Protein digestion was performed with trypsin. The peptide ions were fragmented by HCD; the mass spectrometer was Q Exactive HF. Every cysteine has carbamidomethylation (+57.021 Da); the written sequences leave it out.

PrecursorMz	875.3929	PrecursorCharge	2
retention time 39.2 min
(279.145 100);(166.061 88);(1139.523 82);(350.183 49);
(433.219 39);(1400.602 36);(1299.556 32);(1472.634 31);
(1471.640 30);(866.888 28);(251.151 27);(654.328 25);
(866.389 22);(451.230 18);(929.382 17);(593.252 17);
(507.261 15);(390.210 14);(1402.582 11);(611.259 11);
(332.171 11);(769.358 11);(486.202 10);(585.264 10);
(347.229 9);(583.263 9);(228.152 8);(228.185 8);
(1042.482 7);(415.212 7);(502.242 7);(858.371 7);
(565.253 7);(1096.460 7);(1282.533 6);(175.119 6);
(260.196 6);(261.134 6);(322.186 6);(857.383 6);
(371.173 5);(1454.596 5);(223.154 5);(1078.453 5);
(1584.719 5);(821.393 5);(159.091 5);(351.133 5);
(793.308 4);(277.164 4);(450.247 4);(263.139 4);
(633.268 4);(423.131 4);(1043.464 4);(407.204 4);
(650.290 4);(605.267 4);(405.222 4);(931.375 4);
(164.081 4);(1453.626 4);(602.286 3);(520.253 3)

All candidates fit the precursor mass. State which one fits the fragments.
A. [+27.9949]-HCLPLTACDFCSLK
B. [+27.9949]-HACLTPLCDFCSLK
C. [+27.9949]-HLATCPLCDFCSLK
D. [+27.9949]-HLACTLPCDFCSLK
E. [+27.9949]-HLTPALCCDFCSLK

Answer: C
Tally of matched b and y ions: 10 for A, 13 for B, 19 for C, 16 for D and 12 for E.

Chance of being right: 0.90
Ions assigned: 260.196: y2+; 347.229: y3+; 507.261: y4+; 654.328: y5+; 769.358: y6+; 929.382: y7+; 1042.482: y8+; 1139.523: y9+; 1299.556: y10+; 1400.602: y11+; 1471.640: y12+; 1584.719: y13+; 166.061: b1+; 279.145: b2+; 350.183: b3+; 451.230: b4+; 611.259: b5+; 821.393: b7+; 1096.460: b9+; 1282.533: y10-NH3+; 1453.626: y12-H2O+; 1454.596: y12-NH3+; 261.134: b2-H2O+; 332.171: b3-H2O+; 433.219: b4-H2O+; 593.252: b5-H2O+; 1078.453: b9-H2O+; 251.151: a2+; 322.186: a3+; 583.263: a5+; 866.389: prec-H2O++; 866.888: prec-NH3++; 371.173: internal-CPL; 423.131: internal-CDF; 486.202: internal-PLCD; 633.268: internal-PLCDF; 1472.634: y12+ iso1